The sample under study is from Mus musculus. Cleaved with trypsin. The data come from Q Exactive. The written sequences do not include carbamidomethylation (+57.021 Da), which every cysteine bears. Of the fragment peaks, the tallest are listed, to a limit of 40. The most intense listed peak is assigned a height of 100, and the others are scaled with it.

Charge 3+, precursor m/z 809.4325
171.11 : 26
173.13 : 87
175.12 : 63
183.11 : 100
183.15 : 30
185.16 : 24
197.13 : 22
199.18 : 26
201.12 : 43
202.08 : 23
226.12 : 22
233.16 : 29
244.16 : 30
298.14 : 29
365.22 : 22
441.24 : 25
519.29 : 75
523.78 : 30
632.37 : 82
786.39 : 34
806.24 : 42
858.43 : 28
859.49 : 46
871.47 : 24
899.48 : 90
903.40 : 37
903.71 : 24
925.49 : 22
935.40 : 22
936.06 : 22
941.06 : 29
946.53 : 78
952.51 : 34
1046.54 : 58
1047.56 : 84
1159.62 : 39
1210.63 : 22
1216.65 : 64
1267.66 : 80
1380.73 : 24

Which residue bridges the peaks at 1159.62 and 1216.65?
A difference of 57.03 is observed; it matches glycine (G), residue mass 57.02.

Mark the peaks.
175.12  y1
519.29  y5
632.37  y6
859.49  y8
946.53  y9
1210.63  y11
1267.66  y12
1380.73  y13
871.47  y16^2+
786.39  b7
899.48  b8
1046.54  b9
523.78  b9^2+
1159.62  b10
1216.65  b11
441.24  b8-H2O^2+
171.11  LG internal
173.13  IS-CO internal
183.11  IS-H2O internal
201.12  IS internal
202.08  SN internal

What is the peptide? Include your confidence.
- RPLTGCTIFLGYTSNLISSGIR [almost certain]

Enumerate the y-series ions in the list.
y1, y5, y6, y8, y9, y11, y12, y13 and y16.

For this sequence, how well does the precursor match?
Theoretical m/z 809.4335; mass error -1.3 ppm.